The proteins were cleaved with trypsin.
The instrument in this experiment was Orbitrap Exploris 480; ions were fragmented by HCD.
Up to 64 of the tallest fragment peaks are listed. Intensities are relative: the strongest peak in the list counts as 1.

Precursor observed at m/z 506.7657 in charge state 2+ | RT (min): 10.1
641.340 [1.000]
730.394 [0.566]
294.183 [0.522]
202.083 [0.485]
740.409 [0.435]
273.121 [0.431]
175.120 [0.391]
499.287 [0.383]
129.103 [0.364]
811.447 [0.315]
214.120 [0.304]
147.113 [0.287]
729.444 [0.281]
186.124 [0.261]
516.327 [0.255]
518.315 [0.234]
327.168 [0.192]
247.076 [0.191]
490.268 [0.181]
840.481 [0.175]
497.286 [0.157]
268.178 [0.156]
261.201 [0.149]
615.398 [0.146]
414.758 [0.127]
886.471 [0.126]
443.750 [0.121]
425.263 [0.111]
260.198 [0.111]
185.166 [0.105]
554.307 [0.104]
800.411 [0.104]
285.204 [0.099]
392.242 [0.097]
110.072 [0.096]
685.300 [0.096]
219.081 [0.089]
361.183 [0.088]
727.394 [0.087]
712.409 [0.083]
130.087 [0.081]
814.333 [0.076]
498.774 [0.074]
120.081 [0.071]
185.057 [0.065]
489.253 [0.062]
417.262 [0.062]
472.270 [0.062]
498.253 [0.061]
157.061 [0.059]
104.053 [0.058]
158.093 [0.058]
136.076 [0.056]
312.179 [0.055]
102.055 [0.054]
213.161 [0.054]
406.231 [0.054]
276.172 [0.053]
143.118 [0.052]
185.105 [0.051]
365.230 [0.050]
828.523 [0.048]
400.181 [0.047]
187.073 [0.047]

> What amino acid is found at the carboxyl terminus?
Arginine (R).

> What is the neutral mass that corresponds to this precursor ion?
1011.517 Da. Working: subtract the proton mass 1.00728 from the m/z, then multiply by 2.

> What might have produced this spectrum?
* SNAVSELHR: 99%

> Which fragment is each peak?
175.120 is y1; 312.179 is y2; 425.263 is y3; 554.307 is y4; 641.340 is y5; 740.409 is y6; 811.447 is y7; 406.231 is y7^2+; 202.083 is b2; 273.121 is b3; 158.093 is y1-17; 185.057 is b2-17; 498.253 is prec-17^2+; 102.055 is immonium E; 110.072 is immonium H

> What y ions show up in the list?
y1, y2, y3, y4, y5, y6 and y7.

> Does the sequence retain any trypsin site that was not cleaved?
Zero missed sites.

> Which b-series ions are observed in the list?
b2 and b3.